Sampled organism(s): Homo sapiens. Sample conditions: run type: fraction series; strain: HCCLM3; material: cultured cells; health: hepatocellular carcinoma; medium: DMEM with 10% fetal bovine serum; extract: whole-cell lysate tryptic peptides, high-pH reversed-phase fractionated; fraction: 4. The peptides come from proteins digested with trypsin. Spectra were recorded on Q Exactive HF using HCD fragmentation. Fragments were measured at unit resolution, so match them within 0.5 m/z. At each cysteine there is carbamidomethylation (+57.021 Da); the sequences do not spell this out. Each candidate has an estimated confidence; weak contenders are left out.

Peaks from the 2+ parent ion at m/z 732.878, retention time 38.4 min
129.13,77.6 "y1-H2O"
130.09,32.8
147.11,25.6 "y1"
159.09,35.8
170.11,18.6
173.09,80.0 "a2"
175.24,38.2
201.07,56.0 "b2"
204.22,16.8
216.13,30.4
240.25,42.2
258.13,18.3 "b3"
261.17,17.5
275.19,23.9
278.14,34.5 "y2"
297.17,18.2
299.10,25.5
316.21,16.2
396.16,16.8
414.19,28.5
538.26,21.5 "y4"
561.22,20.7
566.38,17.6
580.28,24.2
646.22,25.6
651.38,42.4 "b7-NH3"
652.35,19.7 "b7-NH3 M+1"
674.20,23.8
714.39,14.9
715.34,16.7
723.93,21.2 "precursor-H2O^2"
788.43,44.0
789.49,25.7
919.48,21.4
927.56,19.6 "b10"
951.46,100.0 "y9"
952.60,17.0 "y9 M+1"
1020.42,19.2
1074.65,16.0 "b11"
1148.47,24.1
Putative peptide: SLGQKPGGSDFLMK [0.99]
Elemental formula: C64H105N17O20S
Calculated monoisotopic mass: 1463.7442 Da
Explained intensity: 46%
Backbone bonds with an ion: 7 of 13
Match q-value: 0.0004
Source protein: Alpha-endosulfine (ENSA, O43768)
Location: 43-56
Taxon: Homo sapiens
Neutral mass: 1463.741 Da
Residues the ladder does not order: S1-L2, Q4-K5, P6-D10